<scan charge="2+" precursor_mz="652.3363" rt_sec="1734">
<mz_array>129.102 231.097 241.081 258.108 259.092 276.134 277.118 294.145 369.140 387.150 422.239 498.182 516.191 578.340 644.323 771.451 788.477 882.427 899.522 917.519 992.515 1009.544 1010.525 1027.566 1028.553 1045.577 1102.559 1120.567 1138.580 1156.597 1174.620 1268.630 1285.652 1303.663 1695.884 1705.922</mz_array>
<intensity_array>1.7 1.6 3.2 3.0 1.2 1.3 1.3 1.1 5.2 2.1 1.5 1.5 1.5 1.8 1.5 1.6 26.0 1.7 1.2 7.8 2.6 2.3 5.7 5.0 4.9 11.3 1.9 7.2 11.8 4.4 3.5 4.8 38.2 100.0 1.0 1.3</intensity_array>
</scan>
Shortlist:
- EEQEPLRKQF [high, 99%]
Modified residues: none | Calculated monoisotopic mass: 1302.6568 Da | Intensity explained: 79% | Backbone bonds with an ion: 8 of 9 | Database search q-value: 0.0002 | Protein: Host cell factor C1 regulator 1 (HCFC1R1, Q9NWW0) | Protein positions: 49-58 | Order not shown by the fragments: P5-L6
What each peak is: 294.15: y2 +QF | 422.24: y3 +K | 578.34: y4 +R | 788.48: y6 +PL | 917.52: y7 +E | 1045.58: y8 +Q | 1174.62: y9 +E | 259.09: b2 +EE | 387.15: b3 +Q | 516.19: b4 +E | 882.43: b7 +PLR | 1010.53: b8 +K | 1138.58: b9 +Q | 276.13: y2-H2O | 277.12: y2-NH3 | 771.45: y6-NH3 | 1027.57: y8-H2O | 1028.55: y8-NH3 | 241.08: b2-H2O | 369.14: b3-H2O | 498.18: b4-H2O | 992.52: b8-H2O | 1120.57: b9-H2O | 231.10: a2 | 1303.66: precursor | 258.11: int. EQ

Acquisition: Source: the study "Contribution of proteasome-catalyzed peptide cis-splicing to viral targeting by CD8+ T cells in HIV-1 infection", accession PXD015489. The sample was obtained from Homo sapiens. Recorded for this sample: strain: C8166; material: T cell line cells; treatment: uninfected; extract: HLA class I-bound peptides (W6/32 immunoprecipitation). The samples were not digested with a protease. Acquisition instrument: Orbitrap Fusion Lumos.